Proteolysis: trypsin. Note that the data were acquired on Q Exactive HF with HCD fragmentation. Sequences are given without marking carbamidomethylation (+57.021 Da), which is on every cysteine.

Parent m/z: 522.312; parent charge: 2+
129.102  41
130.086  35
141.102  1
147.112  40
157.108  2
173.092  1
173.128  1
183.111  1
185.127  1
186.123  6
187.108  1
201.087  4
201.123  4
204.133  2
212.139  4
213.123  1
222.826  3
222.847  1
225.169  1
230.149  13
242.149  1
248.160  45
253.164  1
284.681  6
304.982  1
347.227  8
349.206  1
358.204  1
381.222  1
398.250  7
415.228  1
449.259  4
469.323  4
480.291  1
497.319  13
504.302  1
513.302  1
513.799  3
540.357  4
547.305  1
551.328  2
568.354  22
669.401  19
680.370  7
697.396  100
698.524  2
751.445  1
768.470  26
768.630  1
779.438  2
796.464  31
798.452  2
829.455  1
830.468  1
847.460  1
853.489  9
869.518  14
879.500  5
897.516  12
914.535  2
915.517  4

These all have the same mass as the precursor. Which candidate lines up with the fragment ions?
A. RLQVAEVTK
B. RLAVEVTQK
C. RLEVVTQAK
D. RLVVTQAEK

A, namely RLQVAEVTK. b and y ions matched in the spectrum: 12 for A, 3 for B, 3 for C and 4 for D.

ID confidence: almost certain, 99%
Peak assignments: 697.396 -> b6, 248.160 -> y2, 129.102 -> y1-H2O, 147.112 -> y1, 130.086 -> y1-NH3, 796.464 -> b7, 768.470 -> a7, 568.354 -> b5, 669.401 -> a6, 869.518 -> a8, 230.149 -> y2-H2O, 497.319 -> b4, 897.516 -> b8, 347.227 -> y3, 680.370 -> b6-NH3, 398.250 -> b3, 284.681 -> b5^2, 879.500 -> b8-H2O, 469.323 -> a4, 449.259 -> b8^2, 201.123 -> internal VT, 540.357 -> a5, 201.087 -> internal AE, 513.799 -> precursor-NH3^2, 551.328 -> b5-NH3, 779.438 -> b7-NH3, 547.305 -> y5, 173.128 -> internal VT-CO, 183.111 -> internal VT-H2O, 480.291 -> b4-NH3, 513.302 -> precursor-H2O^2, 253.164 -> b2-NH3, 242.149 -> internal LQ, 381.222 -> b3-NH3, 173.092 -> internal AE-CO